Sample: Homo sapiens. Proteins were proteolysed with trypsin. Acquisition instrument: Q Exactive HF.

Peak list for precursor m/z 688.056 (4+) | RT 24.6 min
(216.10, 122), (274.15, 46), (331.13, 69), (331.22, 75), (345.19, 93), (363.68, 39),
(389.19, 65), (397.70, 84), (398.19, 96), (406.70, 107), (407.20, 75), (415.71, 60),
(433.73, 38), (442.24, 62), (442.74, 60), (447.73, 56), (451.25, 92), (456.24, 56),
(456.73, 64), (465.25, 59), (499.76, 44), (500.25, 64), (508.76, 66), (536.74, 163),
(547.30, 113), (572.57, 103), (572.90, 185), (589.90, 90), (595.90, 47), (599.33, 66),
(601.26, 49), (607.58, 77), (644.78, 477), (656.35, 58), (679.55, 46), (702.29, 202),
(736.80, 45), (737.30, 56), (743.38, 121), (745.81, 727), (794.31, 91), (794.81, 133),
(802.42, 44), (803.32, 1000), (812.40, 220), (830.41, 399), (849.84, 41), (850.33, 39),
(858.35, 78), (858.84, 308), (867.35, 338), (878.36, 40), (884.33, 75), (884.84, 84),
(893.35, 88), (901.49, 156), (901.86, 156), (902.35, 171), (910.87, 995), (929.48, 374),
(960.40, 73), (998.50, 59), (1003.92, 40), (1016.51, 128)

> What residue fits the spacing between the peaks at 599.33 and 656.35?
It works out to 57.02, which fits glycine (G) (residue mass 57.02).

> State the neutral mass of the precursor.
It is 2748.195 Da, since (m/z − 1.00728) × 4 gives that value.

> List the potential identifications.
- TSRPR(+0.98)GSSVSQDSDSEGHSEDSERR: 90%

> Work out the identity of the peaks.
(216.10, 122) [int(SQ)], (274.15, 46) [y4++], (331.13, 69) [int(SQD)], (331.22, 75) [y2], (345.19, 93) [b3], (363.68, 39) [b7-NH3++],
(389.19, 65) [n/a], (397.70, 84) [n/a], (398.19, 96) [n/a], (406.70, 107) [b8-H2O++], (407.20, 75) [b8-NH3++], (415.71, 60) [b8++],
(433.73, 38) [n/a], (442.24, 62) [b4], (442.74, 60) [n/a], (447.73, 56) [n/a], (451.25, 92) [n/a], (456.24, 56) [b9-H2O++],
(456.73, 64) [b9-NH3++], (465.25, 59) [b9++], (499.76, 44) [b10-H2O++], (500.25, 64) [b10-NH3++], (508.76, 66) [b10++], (536.74, 163) [y9++],
(547.30, 113) [y4], (572.57, 103) [n/a], (572.90, 185) [n/a], (589.90, 90) [n/a], (595.90, 47) [n/a], (599.33, 66) [b5],
(601.26, 49) [y10++], (607.58, 77) [y16+++], (644.78, 477) [y11++], (656.35, 58) [b6], (679.55, 46) [n/a], (702.29, 202) [y12++],
(736.80, 45) [y13-H2O++], (737.30, 56) [y13-NH3++], (743.38, 121) [b7], (745.81, 727) [y13++], (794.31, 91) [y14-H2O++], (794.81, 133) [y14-NH3++],
(802.42, 44) [n/a], (803.32, 1000) [y14++], (812.40, 220) [b8-H2O], (830.41, 399) [b8], (849.84, 41) [n/a], (850.33, 39) [n/a],
(858.35, 78) [y15-H2O++], (858.84, 308) [y15-NH3++], (867.35, 338) [y15++], (878.36, 40) [n/a], (884.33, 75) [n/a], (884.84, 84) [n/a],
(893.35, 88) [n/a], (901.49, 156) [a9], (901.86, 156) [y16-H2O++], (902.35, 171) [y16-NH3++], (910.87, 995) [y16++], (929.48, 374) [b9],
(960.40, 73) [y17++], (998.50, 59) [b10-H2O], (1003.92, 40) [y18++], (1016.51, 128) [b10]

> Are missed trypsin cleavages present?
The peptide has 1, after R24.

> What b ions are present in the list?
b3, b4, b5, b6, b7, b8, b9 and b10.

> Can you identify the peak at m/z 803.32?
The annotation at m/z 803.32 is y14++, which stands for the last 14 residues (DSDSEGHSEDSERR), charge 2+.